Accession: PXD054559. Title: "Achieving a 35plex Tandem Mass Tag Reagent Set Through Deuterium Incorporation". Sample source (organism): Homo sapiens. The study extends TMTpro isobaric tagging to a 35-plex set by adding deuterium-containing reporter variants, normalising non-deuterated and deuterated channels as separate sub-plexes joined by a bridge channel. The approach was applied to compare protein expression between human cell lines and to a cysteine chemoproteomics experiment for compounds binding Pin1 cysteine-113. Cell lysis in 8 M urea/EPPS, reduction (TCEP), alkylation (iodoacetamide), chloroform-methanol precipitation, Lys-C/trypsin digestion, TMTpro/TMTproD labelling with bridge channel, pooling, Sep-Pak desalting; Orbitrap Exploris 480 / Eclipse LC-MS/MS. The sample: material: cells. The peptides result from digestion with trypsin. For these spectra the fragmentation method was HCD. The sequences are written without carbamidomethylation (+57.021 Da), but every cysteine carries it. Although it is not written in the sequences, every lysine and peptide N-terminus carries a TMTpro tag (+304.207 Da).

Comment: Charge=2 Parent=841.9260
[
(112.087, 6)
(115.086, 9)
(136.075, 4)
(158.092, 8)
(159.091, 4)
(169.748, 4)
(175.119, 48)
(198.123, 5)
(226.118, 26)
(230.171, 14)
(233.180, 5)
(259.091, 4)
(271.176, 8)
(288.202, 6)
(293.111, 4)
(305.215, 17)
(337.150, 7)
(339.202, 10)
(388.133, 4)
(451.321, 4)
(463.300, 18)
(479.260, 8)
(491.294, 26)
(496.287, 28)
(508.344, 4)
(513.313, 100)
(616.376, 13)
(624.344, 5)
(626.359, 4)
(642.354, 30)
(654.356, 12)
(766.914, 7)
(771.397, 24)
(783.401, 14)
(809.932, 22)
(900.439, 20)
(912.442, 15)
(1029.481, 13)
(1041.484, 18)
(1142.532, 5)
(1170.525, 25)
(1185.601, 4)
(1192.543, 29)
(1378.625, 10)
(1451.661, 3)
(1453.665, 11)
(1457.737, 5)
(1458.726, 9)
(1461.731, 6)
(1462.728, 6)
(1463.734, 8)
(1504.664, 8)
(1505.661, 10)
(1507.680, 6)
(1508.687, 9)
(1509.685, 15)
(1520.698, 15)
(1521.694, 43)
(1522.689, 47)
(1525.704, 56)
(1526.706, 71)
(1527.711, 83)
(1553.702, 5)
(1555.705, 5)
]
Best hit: WYEEEEPQLR
Chance of being right: 0.90
Other possibilities: -
PTMs: only the fixed ones | Chemical formula: C70[13C]7H112N16[15N]2O24 | Explained intensity: 50% | Protein: Nucleoside diphosphate kinase 6 (NME6, O75414) | Protein's organism: Homo sapiens | Neutral mass: 1681.837 Da | Order not fixed by the main ion series: P7-Q8
Interpreted peaks:
175.119: y1
288.202: y2
513.313: y4
642.354: y5
771.397: y6
900.439: y7
1029.481: y8
1192.543: y9
491.294: b1
654.356: b2
783.401: b3
912.442: b4
1041.484: b5
1170.525: b6
158.092: y1-NH3
271.176: y2-NH3
496.287: y4-NH3
624.344: y5-H2O
463.300: a1
626.359: a2
1142.532: a6
198.123: int. PQ-CO
226.118: int. PQ
259.091: int. EE
293.111: int. YE
339.202: int. PQL
388.133: int. EEE
112.087: imm R-NH3
136.075: imm Y
159.091: imm W
305.215: cleaved tag